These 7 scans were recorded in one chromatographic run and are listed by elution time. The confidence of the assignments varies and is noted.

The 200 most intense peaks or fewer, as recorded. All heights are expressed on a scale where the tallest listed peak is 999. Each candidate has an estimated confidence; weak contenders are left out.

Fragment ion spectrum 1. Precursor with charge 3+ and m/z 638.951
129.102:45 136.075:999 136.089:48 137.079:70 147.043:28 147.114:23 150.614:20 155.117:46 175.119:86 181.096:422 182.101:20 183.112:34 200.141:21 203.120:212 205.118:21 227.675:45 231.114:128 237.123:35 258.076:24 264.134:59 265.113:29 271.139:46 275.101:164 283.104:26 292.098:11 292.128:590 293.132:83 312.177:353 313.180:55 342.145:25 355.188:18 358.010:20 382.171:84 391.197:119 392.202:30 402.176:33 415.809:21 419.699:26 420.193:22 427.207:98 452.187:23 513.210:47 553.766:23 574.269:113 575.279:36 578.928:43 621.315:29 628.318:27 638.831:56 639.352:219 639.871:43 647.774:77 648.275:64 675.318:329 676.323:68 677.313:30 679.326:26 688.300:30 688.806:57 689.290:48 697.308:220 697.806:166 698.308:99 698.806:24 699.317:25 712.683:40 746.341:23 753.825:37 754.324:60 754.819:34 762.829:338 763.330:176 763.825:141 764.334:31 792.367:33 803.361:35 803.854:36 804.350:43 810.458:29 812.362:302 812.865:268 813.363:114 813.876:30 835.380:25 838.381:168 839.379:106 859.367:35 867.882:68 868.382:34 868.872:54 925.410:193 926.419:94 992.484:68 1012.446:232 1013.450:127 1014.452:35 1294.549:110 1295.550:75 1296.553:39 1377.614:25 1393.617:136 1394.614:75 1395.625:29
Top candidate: YQVMVNGQ[Ammonia-loss]SSYTFDHR
Match probability: 55%
Lower-ranked matches: YQVMVN[Ammonia-loss]GQSSYTFDHR - 20%
Neutral mass: 1913.831 Da
Peak identities (top candidate): 175.119 y(1); 312.177 y(2); 427.207 y(3); 574.269 y(4); 675.318 y(5); 838.381 y(6); 419.699 y(6)²⁺; 925.410 y(7); 1012.446 y(8); 1294.549 y(11); 647.774 y(11)²⁺; 1393.617 y(12); 697.308 y(12)²⁺; 762.829 y(13)²⁺; 812.362 y(14)²⁺; 292.128 b(2); 391.197 b(3); 792.367 b(7); 688.300 y(12)-H2O²⁺; 753.825 y(13)-H2O²⁺; 754.324 y(13)-NH3²⁺; 803.361 y(14)-H2O²⁺; 867.882 y(15)-NH3²⁺; 275.101 b(2)-NH3; 264.134 a(2); 203.120 internal-VM-CO; 231.114 internal-VM; 271.139 internal-VNG; 283.104 internal-NGQ[Ammonia-loss]; 382.171 internal-VNGQ[Ammonia-loss]; 402.176 internal-MVNG; 136.075 immonium Y; 137.079 immonium Y M+1; 293.132 b(2) M+1; 313.180 y(2) M+1; 392.202 b(3) M+1; 648.275 y(11)²⁺ M+1; 676.323 y(5) M+1; 697.806 y(12)²⁺ M+1; 698.308 y(12)²⁺ M+2; 698.806 y(12)²⁺ M+3; 754.819 y(13)-NH3²⁺ M+1; 763.330 y(13)²⁺ M+1; 763.825 y(13)²⁺ M+2; 812.865 y(14)²⁺ M+1; 813.363 y(14)²⁺ M+2; 839.379 y(6) M+1; 868.382 y(15)-NH3²⁺ M+1; 926.419 y(7) M+1; 1013.450 y(8) M+1; 1014.452 y(8) M+2; 1295.550 y(11) M+1; 1296.553 y(11) M+2; 1394.614 y(12) M+1; 1395.625 y(12) M+2

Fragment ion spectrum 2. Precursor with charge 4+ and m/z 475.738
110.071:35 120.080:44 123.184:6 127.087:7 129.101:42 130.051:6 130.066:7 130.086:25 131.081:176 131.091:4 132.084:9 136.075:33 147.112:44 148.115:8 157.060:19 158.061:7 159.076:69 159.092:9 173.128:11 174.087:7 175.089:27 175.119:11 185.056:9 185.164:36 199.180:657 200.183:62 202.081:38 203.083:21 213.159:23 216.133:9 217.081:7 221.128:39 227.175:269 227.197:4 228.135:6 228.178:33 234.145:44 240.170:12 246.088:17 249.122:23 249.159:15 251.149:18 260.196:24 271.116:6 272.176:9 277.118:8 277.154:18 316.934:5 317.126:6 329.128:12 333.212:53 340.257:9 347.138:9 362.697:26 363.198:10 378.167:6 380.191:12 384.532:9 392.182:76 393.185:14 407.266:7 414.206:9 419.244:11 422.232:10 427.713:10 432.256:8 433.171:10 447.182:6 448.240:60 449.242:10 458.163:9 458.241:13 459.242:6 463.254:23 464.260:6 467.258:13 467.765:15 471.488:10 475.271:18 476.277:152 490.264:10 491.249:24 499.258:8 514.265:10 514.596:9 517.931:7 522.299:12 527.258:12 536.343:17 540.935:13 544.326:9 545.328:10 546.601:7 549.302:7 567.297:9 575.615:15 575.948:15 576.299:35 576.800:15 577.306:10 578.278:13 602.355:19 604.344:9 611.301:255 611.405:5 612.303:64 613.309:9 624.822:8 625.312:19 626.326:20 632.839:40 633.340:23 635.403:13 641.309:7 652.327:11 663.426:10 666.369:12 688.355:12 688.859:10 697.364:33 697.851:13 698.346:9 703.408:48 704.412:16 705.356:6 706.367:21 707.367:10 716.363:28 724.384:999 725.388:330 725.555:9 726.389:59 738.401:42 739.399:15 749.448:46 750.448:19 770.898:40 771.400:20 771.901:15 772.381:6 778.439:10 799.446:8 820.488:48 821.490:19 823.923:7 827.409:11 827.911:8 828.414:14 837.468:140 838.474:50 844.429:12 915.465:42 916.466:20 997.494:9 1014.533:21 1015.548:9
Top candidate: SASNFELHVAQGDHFIK
Match probability: 99%
Mods: none | Bonds covered: 12 of 16 | Species: Homo sapiens | Neutral mass: 1898.923 Da
Peak identities: 147.112 y(1); 260.196 y(2); 407.266 y(3); 544.326 y(4); 844.429 y(7); 915.465 y(8); 458.241 y(8)²⁺; 1014.533 y(9); 576.299 y(10)²⁺; 384.532 y(10)³⁺; 632.839 y(11)²⁺; 422.232 y(11)³⁺; 697.364 y(12)²⁺; 770.898 y(13)²⁺; 514.265 y(13)³⁺; 159.076 b(2); 129.101 y(1)-H2O; 130.086 y(1)-NH3; 827.409 y(7)-NH3; 414.206 y(7)-NH3²⁺; 499.258 y(9)-NH3²⁺; 567.297 y(10)-H2O²⁺; 688.355 y(12)-H2O²⁺; 131.081 a(2); 110.071 immonium H; 120.080 immonium F; 131.091 y(1)-NH3 M+1; 132.084 a(2) M+1; 148.115 y(1) M+1; 514.596 y(13)³⁺ M+1; 576.800 y(10)²⁺ M+1; 577.306 y(10)²⁺ M+2; 633.340 y(11)²⁺ M+1; 688.859 y(12)-H2O²⁺ M+1; 771.400 y(13)²⁺ M+1; 771.901 y(13)²⁺ M+2; 916.466 y(8) M+1

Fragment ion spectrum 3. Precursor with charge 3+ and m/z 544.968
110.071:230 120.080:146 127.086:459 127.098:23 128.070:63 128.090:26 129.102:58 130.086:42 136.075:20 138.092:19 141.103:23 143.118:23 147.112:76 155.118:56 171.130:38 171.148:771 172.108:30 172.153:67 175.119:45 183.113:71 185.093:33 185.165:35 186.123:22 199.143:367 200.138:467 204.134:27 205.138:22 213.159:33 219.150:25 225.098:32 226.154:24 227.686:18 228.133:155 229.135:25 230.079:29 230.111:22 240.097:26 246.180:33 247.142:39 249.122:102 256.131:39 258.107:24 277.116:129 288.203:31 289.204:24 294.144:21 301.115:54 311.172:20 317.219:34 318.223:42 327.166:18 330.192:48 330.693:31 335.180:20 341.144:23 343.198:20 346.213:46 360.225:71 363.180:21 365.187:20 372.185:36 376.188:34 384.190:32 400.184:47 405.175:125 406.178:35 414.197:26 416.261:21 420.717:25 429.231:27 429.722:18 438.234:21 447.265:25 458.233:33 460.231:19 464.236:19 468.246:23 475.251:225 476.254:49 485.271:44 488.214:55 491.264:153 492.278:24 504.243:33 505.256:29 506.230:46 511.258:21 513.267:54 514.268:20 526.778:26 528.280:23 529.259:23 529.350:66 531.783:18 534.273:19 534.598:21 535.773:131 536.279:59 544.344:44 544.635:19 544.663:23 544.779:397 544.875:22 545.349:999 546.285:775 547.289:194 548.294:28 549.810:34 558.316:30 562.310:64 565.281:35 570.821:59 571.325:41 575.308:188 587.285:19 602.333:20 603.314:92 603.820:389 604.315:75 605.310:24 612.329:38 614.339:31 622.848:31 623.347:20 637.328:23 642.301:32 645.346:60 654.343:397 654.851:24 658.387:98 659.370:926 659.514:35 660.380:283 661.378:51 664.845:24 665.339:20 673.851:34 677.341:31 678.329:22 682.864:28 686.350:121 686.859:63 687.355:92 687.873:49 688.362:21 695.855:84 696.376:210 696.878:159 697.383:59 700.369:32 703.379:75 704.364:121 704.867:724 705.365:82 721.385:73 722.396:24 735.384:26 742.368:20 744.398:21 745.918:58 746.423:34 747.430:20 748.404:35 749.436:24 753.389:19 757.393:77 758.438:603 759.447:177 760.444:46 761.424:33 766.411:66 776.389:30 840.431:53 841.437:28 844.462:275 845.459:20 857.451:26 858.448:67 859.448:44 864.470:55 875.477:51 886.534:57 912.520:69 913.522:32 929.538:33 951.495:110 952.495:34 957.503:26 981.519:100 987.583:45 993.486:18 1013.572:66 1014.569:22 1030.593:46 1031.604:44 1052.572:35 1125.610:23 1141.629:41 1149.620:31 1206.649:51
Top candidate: VVFEQTK[Carbamyl]VIADNVK
Match probability: 90%
Mods: carbamylation on K7 | Bonds covered: 10 of 13 | Species: Homo sapiens | Neutral mass: 1631.882 Da
Peak identities: 147.112 y(1); 246.180 y(2); 360.225 y(3); 659.370 y(6); 330.192 y(6)²⁺; 758.438 y(7); 929.538 y(8); 1030.593 y(9); 199.143 b(2); 346.213 b(3); 475.251 b(4); 603.314 b(5); 704.364 b(6); 875.477 b(7); 438.234 b(7)²⁺; 129.102 y(1)-H2O; 130.086 y(1)-NH3; 343.198 y(3)-NH3; 458.233 y(4)-NH3; 528.280 y(5)-H2O; 529.259 y(5)-NH3; 912.520 y(8)-NH3; 1013.572 y(9)-NH3; 686.350 b(6)-H2O; 857.451 b(7)-H2O; 858.448 b(7)-NH3; 429.231 b(7)-H2O²⁺; 429.722 b(7)-NH3²⁺; 957.503 b(8)-NH3; 1141.629 b(10)-NH3; 570.821 b(10)-H2O²⁺; 735.384 b(13)-NH3²⁺; 171.148 a(2); 318.223 a(3); 301.115 internal-ADN; 376.188 internal-VFE; 400.184 internal-ADNV; 405.175 internal-FEQ; 414.197 internal-IADN; 504.243 internal-VFEQ; 120.080 immonium F; 172.153 a(2) M+1; 330.693 y(6)²⁺ M+1; 406.178 internal-FEQ M+1; 476.254 b(4) M+1; 571.325 b(10)-H2O²⁺ M+1; 604.315 b(5) M+1; 687.355 b(6)-H2O M+1; 688.362 b(6)-H2O M+2; 705.365 b(6) M+1; 759.447 y(7) M+1; 760.444 y(7) M+2; 859.448 b(7)-NH3 M+1; 913.522 y(8)-NH3 M+1; 1014.569 y(9)-NH3 M+1; 1031.604 y(9) M+1

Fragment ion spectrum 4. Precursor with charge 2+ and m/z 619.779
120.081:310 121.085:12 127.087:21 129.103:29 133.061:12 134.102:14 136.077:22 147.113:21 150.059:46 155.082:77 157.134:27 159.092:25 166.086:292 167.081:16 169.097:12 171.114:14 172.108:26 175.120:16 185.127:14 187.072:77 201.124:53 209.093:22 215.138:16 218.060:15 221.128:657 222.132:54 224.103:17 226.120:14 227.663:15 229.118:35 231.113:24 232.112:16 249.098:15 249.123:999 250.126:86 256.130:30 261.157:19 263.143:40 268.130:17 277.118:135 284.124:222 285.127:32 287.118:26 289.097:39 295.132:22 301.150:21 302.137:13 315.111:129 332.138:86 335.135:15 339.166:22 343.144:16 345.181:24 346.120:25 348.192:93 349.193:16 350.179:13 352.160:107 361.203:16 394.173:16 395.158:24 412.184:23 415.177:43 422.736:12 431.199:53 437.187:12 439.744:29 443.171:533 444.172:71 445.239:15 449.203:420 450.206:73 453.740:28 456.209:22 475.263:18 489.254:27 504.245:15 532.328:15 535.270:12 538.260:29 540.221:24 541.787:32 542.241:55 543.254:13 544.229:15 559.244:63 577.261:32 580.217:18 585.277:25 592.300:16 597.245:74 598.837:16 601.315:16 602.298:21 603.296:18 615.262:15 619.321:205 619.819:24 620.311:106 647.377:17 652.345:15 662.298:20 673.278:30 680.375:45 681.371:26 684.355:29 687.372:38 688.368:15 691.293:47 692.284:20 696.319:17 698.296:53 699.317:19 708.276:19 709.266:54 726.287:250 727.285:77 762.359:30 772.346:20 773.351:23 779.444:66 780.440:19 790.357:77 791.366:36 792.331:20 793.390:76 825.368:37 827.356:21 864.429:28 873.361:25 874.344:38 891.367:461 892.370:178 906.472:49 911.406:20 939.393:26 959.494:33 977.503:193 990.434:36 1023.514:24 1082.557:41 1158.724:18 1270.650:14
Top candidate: TFVPGC[Carbamidomethyl]QPGEF
Match probability: 99%
Mods: carbamidomethylation on C6 | Bonds covered: 6 of 10 | Species: Homo sapiens | Neutral mass: 1237.543 Da
Peak identities: 166.086 y(1); 295.132 y(2); 449.203 y(4); 577.261 y(5); 891.367 y(8); 990.434 y(9); 249.123 b(2); 348.192 b(3); 662.298 b(6); 790.357 b(7); 277.118 y(2)-H2O; 873.361 y(8)-H2O; 874.344 y(8)-NH3; 231.113 b(2)-H2O; 772.346 b(7)-H2O; 221.128 a(2); 762.359 a(7); 127.087 internal-PG-CO; 155.082 internal-PG; 187.072 internal-GE; 218.060 internal-GC[Carbamidomethyl]; 226.120 internal-QP; 284.124 internal-PGE; 289.097 internal-C[Carbamidomethyl]Q; 315.111 internal-PGC[Carbamidomethyl]; 346.120 internal-GC[Carbamidomethyl]Q; 412.184 internal-QPGE; 443.171 internal-PGC[Carbamidomethyl]Q; 540.221 internal-PGC[Carbamidomethyl]QP; 597.245 internal-PGC[Carbamidomethyl]QPG; 120.081 immonium F; 121.085 immonium F M+1; 222.132 a(2) M+1; 250.126 b(2) M+1; 285.127 internal-PGE M+1; 349.193 b(3) M+1; 444.172 internal-PGC[Carbamidomethyl]Q M+1; 450.206 y(4) M+1; 791.366 b(7) M+1; 892.370 y(8) M+1

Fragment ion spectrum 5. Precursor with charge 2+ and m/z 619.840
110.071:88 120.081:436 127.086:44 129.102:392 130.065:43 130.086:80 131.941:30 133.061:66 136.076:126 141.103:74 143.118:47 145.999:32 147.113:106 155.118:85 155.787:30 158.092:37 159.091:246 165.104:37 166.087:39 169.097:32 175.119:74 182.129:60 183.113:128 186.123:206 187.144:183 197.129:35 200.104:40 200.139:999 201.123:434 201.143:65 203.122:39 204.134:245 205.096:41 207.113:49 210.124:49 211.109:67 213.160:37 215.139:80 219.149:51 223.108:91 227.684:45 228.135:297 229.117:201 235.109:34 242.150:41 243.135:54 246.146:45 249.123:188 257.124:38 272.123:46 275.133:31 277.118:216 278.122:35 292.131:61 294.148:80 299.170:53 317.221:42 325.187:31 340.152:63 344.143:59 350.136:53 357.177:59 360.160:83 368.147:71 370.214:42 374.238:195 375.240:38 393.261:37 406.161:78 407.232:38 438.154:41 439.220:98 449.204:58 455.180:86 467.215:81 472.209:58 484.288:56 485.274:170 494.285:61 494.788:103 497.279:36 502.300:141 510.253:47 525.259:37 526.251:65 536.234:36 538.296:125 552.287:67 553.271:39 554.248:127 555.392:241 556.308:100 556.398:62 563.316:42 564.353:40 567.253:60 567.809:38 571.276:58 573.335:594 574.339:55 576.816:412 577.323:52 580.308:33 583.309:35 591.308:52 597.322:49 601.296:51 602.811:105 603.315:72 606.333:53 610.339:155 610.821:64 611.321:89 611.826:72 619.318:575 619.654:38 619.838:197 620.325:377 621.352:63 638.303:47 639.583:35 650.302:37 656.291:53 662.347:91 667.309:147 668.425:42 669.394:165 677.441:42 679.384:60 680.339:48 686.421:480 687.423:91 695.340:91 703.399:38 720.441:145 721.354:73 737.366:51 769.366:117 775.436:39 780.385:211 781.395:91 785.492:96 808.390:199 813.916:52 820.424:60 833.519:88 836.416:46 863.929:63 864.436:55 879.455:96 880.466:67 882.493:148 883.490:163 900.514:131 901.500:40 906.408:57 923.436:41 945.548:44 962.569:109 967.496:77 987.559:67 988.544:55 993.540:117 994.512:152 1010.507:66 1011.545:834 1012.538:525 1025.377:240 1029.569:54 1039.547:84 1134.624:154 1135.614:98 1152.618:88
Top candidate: NIED[Dehydrated]VIAQGIGK
Match probability: 80%
Lower-ranked matches: NIE[Dehydrated]DVIAQGIGK - 5%
Species: Homo sapiens | Neutral mass: 1237.665 Da
Peak identities (top candidate): 147.113 y(1); 204.134 y(2); 317.221 y(3); 374.238 y(4); 502.300 y(5); 573.335 y(6); 686.421 y(7); 785.492 y(8); 882.493 y(9); 1011.545 y(10); 228.135 b(2); 357.177 b(3); 129.102 y(1)-H2O; 130.086 y(1)-NH3; 186.123 y(2)-H2O; 485.274 y(5)-NH3; 556.308 y(6)-NH3; 669.394 y(7)-NH3; 993.540 y(10)-H2O; 994.512 y(10)-NH3; 497.279 y(10)-H2O²⁺; 210.124 b(2)-H2O; 211.109 b(2)-NH3; 340.152 b(3)-NH3; 536.234 b(5)-NH3; 200.139 a(2); 611.321 prec-NH3²⁺; 619.838 prec²⁺; 257.124 internal-AQG; 299.170 internal-QGI; 439.220 internal-IED[Dehydrated]V; 201.143 a(2) M+1; 375.240 y(4) M+1; 574.339 y(6) M+1; 611.826 prec-NH3²⁺ M+1; 687.423 y(7) M+1; 883.490 y(9) M+1

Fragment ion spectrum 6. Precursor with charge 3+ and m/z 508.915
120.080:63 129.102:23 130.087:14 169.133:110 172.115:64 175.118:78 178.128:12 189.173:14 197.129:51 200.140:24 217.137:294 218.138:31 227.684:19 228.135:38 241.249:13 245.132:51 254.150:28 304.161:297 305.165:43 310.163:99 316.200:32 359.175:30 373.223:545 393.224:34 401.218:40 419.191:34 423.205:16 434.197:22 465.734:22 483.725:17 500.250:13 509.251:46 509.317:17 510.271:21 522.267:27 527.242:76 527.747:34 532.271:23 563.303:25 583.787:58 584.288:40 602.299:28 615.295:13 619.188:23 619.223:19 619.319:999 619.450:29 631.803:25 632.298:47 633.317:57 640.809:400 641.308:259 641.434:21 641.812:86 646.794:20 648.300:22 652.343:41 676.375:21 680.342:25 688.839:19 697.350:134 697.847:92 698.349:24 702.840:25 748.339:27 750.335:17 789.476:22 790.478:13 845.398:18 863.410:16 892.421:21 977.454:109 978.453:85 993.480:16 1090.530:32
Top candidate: no peptide assigned
Neutral mass: 1523.723 Da

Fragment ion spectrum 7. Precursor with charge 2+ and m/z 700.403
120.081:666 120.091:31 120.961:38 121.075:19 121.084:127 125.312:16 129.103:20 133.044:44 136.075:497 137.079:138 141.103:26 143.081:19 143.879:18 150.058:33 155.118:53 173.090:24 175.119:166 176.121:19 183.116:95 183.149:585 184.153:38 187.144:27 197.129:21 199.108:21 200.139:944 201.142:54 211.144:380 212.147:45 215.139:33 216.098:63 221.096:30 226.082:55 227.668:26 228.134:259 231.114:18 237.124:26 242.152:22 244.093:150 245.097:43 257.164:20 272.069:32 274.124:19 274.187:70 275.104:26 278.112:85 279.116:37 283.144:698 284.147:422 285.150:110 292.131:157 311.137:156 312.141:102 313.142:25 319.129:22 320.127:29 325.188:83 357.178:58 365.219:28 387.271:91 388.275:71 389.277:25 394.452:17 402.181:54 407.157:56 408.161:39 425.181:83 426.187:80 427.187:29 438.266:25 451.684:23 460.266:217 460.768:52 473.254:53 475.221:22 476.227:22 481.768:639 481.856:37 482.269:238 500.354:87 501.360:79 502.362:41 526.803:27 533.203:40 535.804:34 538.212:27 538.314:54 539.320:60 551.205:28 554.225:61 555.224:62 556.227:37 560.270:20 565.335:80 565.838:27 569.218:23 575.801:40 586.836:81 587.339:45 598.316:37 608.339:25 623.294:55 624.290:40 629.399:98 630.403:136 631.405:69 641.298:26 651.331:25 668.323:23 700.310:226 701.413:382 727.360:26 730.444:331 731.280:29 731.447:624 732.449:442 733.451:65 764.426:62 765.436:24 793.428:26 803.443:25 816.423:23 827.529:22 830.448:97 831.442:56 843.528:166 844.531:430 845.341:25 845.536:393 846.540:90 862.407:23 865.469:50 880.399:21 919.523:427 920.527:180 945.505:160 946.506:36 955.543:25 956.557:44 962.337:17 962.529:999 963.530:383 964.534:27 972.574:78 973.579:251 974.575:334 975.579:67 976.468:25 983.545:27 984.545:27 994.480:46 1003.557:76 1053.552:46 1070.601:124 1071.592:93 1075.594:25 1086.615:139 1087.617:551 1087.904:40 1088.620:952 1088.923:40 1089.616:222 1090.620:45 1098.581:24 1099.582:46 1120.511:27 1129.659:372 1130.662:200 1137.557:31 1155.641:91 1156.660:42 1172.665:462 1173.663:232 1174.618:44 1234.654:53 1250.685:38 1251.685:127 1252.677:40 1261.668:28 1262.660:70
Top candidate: NIPIPTLK[Carbamyl]DFAK
Match probability: 55%
Lower-ranked matches: NIPIPTLKDFAK[Carbamyl] - 35%
Species: Homo sapiens | Neutral mass: 1398.791 Da
Peak identities (top candidate): 365.219 y(3); 764.426 y(6); 865.469 y(7); 962.529 y(8); 481.768 y(8)²⁺; 538.314 y(9)²⁺; 1172.665 y(10); 586.836 y(10)²⁺; 228.134 b(2); 325.188 b(3); 438.266 b(4); 129.103 y(1)-H2O; 945.505 y(8)-NH3; 473.254 y(8)-NH3²⁺; 1155.641 y(10)-NH3; 731.447 b(7)-H2O; 200.139 a(2); 598.316 internal-PTLK[Carbamyl]D; 120.081 immonium F; 201.142 a(2) M+1; 482.269 y(8)²⁺ M+1; 587.339 y(10)²⁺ M+1; 732.449 b(7)-H2O M+1; 733.451 b(7)-H2O M+2; 765.436 y(6) M+1; 946.506 y(8)-NH3 M+1; 963.530 y(8) M+1; 964.534 y(8) M+2; 1173.663 y(10) M+1

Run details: The sample was prepared from Homo sapiens. Sample conditions: material: colon biopsy tissue; clinical group: severe ulcerative colitis; treatment: none (no infliximab history). The peptides result from digestion with trypsin. How were the spectra acquired? On Orbitrap Exploris 480, using HCD.